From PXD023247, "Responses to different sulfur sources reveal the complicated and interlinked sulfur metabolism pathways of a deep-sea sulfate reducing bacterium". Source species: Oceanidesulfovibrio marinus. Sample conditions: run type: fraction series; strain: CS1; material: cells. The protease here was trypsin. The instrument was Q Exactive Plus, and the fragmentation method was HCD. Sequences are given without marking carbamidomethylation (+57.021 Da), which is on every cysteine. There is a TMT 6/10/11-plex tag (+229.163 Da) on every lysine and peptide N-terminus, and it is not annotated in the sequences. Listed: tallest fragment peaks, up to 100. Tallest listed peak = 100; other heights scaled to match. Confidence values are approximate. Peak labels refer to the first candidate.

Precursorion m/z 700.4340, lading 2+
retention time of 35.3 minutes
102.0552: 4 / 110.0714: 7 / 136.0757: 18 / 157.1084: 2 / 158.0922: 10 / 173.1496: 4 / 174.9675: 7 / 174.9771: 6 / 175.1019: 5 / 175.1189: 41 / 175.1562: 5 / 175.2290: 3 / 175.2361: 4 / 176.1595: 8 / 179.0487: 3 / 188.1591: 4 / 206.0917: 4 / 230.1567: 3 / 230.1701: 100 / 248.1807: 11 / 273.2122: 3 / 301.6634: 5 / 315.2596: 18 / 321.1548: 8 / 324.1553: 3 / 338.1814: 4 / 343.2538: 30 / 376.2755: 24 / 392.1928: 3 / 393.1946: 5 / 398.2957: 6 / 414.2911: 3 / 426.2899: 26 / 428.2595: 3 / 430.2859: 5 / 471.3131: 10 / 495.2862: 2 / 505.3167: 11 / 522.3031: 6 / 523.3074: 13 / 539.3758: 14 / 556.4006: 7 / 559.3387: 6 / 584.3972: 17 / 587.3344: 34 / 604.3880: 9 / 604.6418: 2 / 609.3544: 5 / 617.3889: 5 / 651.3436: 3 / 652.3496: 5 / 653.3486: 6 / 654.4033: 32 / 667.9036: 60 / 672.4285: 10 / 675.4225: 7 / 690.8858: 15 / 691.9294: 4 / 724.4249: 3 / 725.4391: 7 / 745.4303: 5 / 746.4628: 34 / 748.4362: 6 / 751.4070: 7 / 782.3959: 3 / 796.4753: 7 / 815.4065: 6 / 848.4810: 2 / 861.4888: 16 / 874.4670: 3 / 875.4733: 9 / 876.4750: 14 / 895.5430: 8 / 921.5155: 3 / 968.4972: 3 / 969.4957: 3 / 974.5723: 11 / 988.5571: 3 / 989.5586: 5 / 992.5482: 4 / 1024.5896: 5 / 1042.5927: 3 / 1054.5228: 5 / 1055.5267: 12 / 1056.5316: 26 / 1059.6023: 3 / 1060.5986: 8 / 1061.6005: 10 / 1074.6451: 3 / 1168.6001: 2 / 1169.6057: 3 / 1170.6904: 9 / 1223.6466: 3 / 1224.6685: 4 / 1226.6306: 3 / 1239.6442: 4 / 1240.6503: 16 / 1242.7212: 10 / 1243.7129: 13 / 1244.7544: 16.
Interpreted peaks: 376.2755 y1 | 505.3167 y2 | 604.3880 y3 | 675.4225 y4 | 746.4628 y5 | 861.4888 y6 | 974.5723 y7 | 426.2899 b2 | 539.3758 b3 | 654.4033 b4 | 725.4391 b5 | 796.4753 b6 | 895.5430 b7 | 1024.5896 b8 | 398.2957 a2 | 102.0552 imm E | 230.1701 whole tag
Plausible peptides:
1) PVIDAAVEK (0.99)
PTMs: only the fixed ones
Calculated monoisotopic mass: 1398.8488 Da
Precursor mass error: +3.3 ppm
Intensity explained: 32%
Backbone bonds with an ion: 7 of 8
Measured neutral mass: 1398.853 Da
Residues the ladder does not order: P1-V2